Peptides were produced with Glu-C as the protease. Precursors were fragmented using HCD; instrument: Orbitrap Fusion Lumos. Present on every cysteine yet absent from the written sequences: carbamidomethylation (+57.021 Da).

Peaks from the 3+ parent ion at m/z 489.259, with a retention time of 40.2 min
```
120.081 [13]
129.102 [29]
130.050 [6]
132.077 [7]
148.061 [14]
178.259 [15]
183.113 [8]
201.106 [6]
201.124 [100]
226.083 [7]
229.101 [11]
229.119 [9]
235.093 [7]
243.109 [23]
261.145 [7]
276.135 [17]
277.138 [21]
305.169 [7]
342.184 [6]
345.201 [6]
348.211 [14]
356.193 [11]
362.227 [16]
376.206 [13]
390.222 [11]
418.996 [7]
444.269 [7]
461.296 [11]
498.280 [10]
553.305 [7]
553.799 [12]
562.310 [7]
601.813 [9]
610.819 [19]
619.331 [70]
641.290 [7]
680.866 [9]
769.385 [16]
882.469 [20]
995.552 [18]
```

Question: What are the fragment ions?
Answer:
| m/z | ion |
|---|---|
| 148.061 | y1 |
| 235.093 | y2 |
| 641.290 | y5 |
| 769.385 | y6 |
| 882.469 | y7 |
| 995.552 | y8 |
| 498.280 | y8++ |
| 562.310 | y9++ |
| 619.331 | y10++ |
| 229.119 | b2 |
| 130.050 | y1-H2O |
| 553.305 | y9-H2O++ |
| 553.799 | y9-NH3++ |
| 610.819 | y10-NH3++ |
| 201.124 | a2 |
| 243.109 | internal-NQ |
| 356.193 | internal-LNQ |

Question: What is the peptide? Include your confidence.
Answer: DLNQLIKRYSSE, 0.99

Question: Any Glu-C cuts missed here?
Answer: It has none.